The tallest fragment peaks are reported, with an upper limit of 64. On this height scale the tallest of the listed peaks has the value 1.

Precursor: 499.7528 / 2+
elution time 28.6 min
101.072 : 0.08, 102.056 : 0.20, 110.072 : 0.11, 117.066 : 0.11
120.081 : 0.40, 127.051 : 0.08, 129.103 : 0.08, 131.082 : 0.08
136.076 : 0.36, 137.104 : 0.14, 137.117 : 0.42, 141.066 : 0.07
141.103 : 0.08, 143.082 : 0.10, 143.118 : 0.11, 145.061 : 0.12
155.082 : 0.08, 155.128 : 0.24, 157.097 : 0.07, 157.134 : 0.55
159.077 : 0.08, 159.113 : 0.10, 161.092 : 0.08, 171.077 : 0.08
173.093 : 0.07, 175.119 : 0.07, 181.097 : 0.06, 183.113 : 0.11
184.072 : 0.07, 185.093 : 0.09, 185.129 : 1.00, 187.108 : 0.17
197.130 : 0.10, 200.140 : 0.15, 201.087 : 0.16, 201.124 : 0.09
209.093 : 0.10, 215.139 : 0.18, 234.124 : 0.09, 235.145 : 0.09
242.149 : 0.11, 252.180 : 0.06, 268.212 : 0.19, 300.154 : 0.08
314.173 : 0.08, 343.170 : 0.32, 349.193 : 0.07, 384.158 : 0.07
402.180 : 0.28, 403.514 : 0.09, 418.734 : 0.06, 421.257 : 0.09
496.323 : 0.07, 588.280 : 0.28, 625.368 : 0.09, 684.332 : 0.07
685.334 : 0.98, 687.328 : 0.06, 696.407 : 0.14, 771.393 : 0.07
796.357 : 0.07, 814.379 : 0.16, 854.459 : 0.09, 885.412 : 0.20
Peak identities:
102.056: imm E
157.134: a2
185.129: b2
242.149: y2
314.173: b3
343.170: y6++
402.180: y3
588.280: y5
685.334: y6
814.379: b8
885.412: y8
Interpretation: IAEPSVC[+57.0215]GR[+10.0083] (near certain, 99%)
Elemental formula: C34[13C]6H69N9[15N]4O14S
Precursor mass error: +2.0 ppm
Matched intensity: 41%
Backbone bonds with an ion: 7 of 8
From protein: DNA replication licensing factor MCM4 (MCM4, P33991)
Protein positions: 322-330

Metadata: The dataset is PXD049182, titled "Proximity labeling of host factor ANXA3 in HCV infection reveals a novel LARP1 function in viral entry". Sample conditions: organism: Homo sapiens; hepatitis C virus; strain: Huh7.5; material: cell lysate streptavidin pull-down; extract: biotinylated proteins, streptavidin enrichment, in-gel trypsin digest. For digestion, trypsin was used. The mass spectrometer used was Q Exactive, with HCD as the fragmentation method.